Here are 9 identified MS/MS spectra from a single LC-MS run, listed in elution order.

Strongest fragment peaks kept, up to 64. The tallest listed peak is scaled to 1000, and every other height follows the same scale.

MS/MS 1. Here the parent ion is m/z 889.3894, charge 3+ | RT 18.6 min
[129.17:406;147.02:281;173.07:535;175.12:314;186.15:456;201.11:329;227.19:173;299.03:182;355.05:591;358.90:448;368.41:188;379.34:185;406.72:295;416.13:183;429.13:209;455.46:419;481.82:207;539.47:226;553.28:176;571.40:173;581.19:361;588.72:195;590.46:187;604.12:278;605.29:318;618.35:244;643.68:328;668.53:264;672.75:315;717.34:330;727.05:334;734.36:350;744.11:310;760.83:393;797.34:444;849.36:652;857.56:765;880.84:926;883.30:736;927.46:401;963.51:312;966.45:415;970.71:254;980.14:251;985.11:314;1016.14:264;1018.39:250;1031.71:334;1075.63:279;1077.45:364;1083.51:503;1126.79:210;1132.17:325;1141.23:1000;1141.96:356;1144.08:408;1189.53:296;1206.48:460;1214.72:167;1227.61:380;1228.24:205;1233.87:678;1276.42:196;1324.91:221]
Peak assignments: y1 175.12; y6 605.29; y7 734.36; y8 849.36; y9^2 481.82; y10 1077.45; y10^2 539.47; y11 1206.48; y11^2 604.12; y12^2 668.53; y14^2 797.34; y20^2 1083.51; y21^2 1141.23; y23^2 1233.87; b2 201.11; b19^2 1031.71; b22^2 1132.17; y11-17 1189.53; a2 173.07; parent-18^3 883.30
Best hit: SLGKDGGLDDDEEEEDLDEGSGTKR
Certainty: 99%
Other possibilities: none
Matched intensity: 38%
Protein's organism: Mus musculus
Residues whose order the peaks leave open: S1-L2, G3-K4, G6-D11, G20-G22, T23-K24

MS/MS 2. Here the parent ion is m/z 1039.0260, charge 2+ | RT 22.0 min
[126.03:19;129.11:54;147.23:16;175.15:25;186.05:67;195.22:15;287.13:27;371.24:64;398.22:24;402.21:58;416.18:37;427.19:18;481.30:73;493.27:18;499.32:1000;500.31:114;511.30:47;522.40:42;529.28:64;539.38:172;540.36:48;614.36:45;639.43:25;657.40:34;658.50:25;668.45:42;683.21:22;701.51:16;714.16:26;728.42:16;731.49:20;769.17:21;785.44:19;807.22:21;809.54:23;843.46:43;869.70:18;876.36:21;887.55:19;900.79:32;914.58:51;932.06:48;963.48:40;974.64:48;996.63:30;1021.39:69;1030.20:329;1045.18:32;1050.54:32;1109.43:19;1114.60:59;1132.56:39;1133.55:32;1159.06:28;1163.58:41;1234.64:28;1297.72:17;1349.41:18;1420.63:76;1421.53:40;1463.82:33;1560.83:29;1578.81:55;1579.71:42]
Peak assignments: y4 402.21; y5 499.32; y6 614.36; y8 876.36; y9 963.48; y11 1163.58; y12 1234.64; y14 1420.63; y19^2 974.64; b4 416.18; b5 529.28; b6 657.40; b8 843.46; b9 914.58; b11 1114.60; b14 1463.82; b15 1578.81; y1-18 129.11; y3-18 287.13; y5-18 481.30; b4-18 398.22; b5-18 511.30; b6-18 639.43; b15-18 1560.83; parent-18^2 1030.20; y5 iso1 500.31; y14 iso1 1421.53; b15 iso1 1579.71
Best hit: ETGKLKGEATVSFDDPPSAK
Certainty: 99%
Other possibilities: none
Matched intensity: 68%
Residues whose order the peaks leave open: T2-K4, G7-E8, T10-V11, F13-D14, P17-K20

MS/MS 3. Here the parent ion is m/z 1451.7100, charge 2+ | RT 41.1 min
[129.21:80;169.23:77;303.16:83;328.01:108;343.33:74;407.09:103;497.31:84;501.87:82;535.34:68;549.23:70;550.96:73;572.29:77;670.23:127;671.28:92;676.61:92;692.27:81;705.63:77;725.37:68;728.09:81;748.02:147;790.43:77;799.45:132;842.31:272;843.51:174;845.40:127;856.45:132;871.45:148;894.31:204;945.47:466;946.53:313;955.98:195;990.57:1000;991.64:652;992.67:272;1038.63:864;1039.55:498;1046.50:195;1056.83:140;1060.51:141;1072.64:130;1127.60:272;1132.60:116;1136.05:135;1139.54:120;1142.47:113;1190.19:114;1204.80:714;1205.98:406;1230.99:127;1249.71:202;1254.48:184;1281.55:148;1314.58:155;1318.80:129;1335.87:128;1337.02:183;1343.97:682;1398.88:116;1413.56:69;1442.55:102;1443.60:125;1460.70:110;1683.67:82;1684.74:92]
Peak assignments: y2 303.16; y5 572.29; y8 845.40; y14 1460.70; y25^2 1343.97; b6 670.23; b7 799.45; b8 856.45; b10 1072.64; b12 1314.58; y1-18 129.21; y4-18 497.31; y11-18 1127.60
Best hit: SEPVKEEGSELEQPFAQATSSVGPDRK
Certainty: 99%
Other possibilities: none
Matched intensity: 18%
Residues whose order the peaks leave open: S1-E2, P3-E6, S9-E10, L11-E12, P14-T19, S20-V22, G23-D25, R26-K27

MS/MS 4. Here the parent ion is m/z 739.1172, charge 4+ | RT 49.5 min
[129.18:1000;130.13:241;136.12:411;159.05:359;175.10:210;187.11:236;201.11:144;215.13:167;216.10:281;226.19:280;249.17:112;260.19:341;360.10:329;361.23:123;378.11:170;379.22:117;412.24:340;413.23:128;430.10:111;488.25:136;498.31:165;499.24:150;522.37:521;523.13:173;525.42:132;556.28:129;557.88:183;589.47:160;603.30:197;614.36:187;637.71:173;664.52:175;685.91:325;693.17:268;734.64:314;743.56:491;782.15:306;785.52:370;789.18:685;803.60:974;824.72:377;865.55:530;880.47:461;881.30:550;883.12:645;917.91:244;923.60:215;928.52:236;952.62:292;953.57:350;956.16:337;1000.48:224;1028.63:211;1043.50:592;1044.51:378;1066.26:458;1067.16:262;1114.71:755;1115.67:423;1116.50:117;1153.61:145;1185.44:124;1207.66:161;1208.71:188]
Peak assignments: y2 260.19; y4 488.25; y5 603.30; y9 1043.50; y10^2 557.88; y19^2 1066.26; y20^3 743.56; y21^2 1207.66; y23^3 880.47; b2 187.11; b4 412.24; b9^2 525.42; b16^3 614.36; b17^2 956.16; b17^3 637.71; y1-18 129.18; y8-18 928.52; y9^2 or b5-18 522.37; y20^2 or y10 1114.71; parent-18^4 734.64; immonium W 159.05; b4 iso1 413.23; y9 iso1 1044.51
Best hit: VSKPKWPPEDDVCKTEAPEDVDLDLK
Certainty: 90%
Other possibilities: none
Matched intensity: 41%
Protein's organism: Mus musculus
Residues whose order the peaks leave open: V1-S2, P8-E9, D10-E16, P18-V21, L23-D24, L25-K26

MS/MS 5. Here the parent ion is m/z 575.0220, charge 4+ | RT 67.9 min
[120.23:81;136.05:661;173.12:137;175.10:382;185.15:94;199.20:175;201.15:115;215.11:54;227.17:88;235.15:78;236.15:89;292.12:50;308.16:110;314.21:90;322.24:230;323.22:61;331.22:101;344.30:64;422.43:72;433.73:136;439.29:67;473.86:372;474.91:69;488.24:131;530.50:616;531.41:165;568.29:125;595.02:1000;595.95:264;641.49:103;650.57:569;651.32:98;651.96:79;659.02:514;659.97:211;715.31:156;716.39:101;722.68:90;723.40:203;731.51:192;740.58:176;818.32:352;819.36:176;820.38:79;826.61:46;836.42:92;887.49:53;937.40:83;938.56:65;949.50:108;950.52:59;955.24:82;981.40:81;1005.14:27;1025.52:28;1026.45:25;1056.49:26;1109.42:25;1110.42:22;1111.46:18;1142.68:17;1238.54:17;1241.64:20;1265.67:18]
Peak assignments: y1 175.10; y2 331.22; y7^2 422.43; y8^2 473.86; y9^2 530.50; y10^2 595.02; y11^2 659.02; y12^2 740.58; b3 308.16; b4 439.29; b5 568.29; b7 818.32; b8 981.40; b9 1109.42; b10 1238.54; y2-17 314.21; y12-18^2 731.51; b6 or y6 715.31; immonium F 120.23; immonium Y 136.05; b7 iso1 819.36
Best hit: VAHMEFCYQELCQLAAERR
Certainty: 99%
Other possibilities: none
Matched intensity: 55%
Protein's organism: Mus musculus
Residues whose order the peaks leave open: V1-H3, F6-C7, Q13-E17

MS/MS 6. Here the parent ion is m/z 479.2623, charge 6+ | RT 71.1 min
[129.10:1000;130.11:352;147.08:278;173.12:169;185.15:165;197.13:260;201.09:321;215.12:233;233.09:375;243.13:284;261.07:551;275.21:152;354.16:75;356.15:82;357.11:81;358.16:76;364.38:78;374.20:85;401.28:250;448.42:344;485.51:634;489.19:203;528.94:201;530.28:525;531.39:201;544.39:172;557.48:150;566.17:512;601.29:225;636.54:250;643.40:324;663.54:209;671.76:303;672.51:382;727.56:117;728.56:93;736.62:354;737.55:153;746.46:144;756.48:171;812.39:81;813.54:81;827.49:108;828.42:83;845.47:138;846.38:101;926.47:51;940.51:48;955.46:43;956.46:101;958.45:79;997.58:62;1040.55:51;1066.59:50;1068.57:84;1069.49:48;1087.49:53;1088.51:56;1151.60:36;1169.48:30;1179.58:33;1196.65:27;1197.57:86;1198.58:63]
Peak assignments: y1 147.08; y2 275.21; y8 940.51; y9 1087.49; y9^2 544.39; y1-18 129.10; b3-17 354.16; a8 955.46; y6 or b6 727.56
Best hit: QLEDQLQQKSKEISQFVNKPNLQK
Certainty: 90%
Other possibilities: none
Matched intensity: 16%
Protein's organism: Mus musculus
Residues whose order the peaks leave open: Q1-Q15, V17-L22

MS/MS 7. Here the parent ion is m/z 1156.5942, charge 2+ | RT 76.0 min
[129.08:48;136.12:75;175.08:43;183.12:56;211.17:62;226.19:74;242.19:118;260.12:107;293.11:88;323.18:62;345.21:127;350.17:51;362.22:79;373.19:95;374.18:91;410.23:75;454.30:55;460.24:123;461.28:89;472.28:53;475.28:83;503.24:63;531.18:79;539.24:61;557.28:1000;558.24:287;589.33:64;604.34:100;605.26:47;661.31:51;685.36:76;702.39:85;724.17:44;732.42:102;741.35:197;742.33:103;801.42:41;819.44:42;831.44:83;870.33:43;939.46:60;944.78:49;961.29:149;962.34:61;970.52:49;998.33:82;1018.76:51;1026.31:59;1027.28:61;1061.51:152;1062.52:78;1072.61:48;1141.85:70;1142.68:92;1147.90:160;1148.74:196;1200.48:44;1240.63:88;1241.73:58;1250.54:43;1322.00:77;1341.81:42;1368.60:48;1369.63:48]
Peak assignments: y2 260.12; y4 461.28; y5 589.33; y6 702.39; y7 831.44; y9 1072.61; y16^2 961.29; b8 998.33; b10 1240.63; b11 1368.60; b12^2 741.35; y1-18 129.08; y2-18 242.19; y6-17 685.36; b4-17 531.18; a8 970.52; parent-18^2 1147.90; b10 iso1 1241.73; b11 iso1 1369.63
Best hit: YLDRFSSELEQIELQNSIK
Certainty: 99%
Other possibilities: none
Matched intensity: 28%
Protein's organism: Mus musculus
Residues whose order the peaks leave open: Y1-D3, R4-E8, L9-E10, N16-S17, I18-K19

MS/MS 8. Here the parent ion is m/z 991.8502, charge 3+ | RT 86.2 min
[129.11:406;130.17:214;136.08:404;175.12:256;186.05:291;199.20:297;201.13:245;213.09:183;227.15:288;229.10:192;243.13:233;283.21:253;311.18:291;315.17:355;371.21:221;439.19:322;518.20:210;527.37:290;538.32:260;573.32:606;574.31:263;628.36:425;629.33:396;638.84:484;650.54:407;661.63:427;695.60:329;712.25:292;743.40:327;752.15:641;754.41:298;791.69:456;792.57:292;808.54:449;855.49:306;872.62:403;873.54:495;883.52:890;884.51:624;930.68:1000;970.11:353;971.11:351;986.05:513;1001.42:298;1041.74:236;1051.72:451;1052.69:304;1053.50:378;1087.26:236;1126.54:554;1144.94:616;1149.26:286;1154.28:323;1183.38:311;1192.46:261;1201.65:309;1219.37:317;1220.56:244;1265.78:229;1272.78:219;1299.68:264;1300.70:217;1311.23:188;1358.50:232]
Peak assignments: y5 573.32; y7 743.40; y8 872.62; y9 1001.42; y12 1358.50; b2 227.15; b12^2 638.84; b13^2 695.60; b14^2 752.15; b15^2 808.54; b17^2 930.68; b19^2 1051.72; b21^2 1144.94; y1-18 129.11; a2 199.20; b22-18^2 or b22-17^2 1192.46; parent-18^3 986.05; y5 iso1 574.31
Best hit: LLDNHDQRGLGGILLEDIEEGLPNSQK
Certainty: 90%
Other possibilities: none
Matched intensity: 35%
Protein's organism: Mus musculus
Residues whose order the peaks leave open: D3-G12, E16-D17, P23-K27

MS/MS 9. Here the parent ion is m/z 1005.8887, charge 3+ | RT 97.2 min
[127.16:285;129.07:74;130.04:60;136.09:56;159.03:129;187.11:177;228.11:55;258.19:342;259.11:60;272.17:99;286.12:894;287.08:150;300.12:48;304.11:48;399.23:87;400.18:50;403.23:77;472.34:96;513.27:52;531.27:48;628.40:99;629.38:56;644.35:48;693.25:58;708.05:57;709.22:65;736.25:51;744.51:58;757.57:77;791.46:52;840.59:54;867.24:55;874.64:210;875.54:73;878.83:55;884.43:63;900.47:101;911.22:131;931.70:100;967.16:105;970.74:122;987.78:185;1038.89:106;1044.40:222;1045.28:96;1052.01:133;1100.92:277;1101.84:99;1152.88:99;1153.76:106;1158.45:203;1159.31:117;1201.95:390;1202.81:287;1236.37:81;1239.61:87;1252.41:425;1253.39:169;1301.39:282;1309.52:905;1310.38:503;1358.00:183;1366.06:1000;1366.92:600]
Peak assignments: y3^2 187.11; y4 472.34; y8 900.47; y15^2 874.64; y17^2 987.78; y18^2 1044.40; y19^2 1100.92; y20^2 1158.45; y21^2 1201.95; y22^2 1252.41; y23^2 1309.52; y24^2 1366.06; b2 286.12; b3 399.23; b4 513.27; y1-18 129.07; a2 258.19; immonium Y 136.09; immonium W 159.03
Best hit: VWINTSDIILIGLRDYQDNKADVILK
Certainty: 90%
Other possibilities: none
Matched intensity: 52%
Residues whose order the peaks leave open: V1-W2, G12-D18, N19-D22, I24-K26

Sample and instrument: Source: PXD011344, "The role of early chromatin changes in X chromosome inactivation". Biological source: Mus musculus. Digestion of the proteins employed trypsin. Mass spectrometer: Orbitrap Fusion. Fragmentation method: HCD. Fragment masses are of low resolution, good to about 0.5 m/z.